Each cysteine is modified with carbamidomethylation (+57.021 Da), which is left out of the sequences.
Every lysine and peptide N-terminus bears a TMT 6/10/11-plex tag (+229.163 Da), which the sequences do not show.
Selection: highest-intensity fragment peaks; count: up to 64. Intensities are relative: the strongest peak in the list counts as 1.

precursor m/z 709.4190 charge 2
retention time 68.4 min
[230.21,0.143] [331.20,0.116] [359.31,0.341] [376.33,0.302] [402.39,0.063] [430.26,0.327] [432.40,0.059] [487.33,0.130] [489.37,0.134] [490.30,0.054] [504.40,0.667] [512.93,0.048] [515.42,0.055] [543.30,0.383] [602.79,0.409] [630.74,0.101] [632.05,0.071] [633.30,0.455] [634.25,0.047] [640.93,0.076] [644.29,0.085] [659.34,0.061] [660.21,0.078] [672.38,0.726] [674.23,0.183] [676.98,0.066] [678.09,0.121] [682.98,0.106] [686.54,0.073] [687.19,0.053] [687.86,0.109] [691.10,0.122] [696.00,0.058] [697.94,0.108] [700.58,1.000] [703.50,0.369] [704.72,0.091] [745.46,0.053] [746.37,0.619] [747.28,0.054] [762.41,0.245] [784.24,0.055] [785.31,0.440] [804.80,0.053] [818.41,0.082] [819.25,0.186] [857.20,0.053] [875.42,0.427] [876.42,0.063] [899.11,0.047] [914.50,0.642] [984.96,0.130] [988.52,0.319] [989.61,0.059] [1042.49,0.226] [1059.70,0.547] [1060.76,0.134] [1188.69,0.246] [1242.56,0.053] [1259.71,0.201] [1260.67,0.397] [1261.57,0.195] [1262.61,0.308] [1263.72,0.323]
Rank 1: EALELEQK (confident)
PTMs: only the fixed ones | Monoisotopic mass: 1416.8230 Da | Error: +0.3 ppm | Intensity explained: 61% | Bond coverage: 7 of 7 | Species: Mus musculus | Stretches of unproven order: none
Peak identities:
331.20  a1
359.31  b1
376.33  y1
402.39  a2
430.26  b2
487.33  y2-NH3
504.40  y2
515.42  a3
543.30  b3
633.30  y3
634.25  y3 isotope
644.29  a4
672.38  b4
700.58  p-H2O²⁺
746.37  y4
747.28  y4 isotope
785.31  b5
875.42  y5
876.42  y5 isotope
914.50  b6
988.52  y6
989.61  y6 isotope
1042.49  b7
1059.70  y7
1060.76  y7 isotope

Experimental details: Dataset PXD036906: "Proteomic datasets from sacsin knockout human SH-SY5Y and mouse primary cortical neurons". Species: Mus musculus. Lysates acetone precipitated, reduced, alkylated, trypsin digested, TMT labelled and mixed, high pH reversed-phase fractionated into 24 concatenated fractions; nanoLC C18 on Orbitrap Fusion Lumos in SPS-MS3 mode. Protein cleavage by trypsin. Fragmentation | CID. The fragment scans are low resolution (about ±0.5 m/z).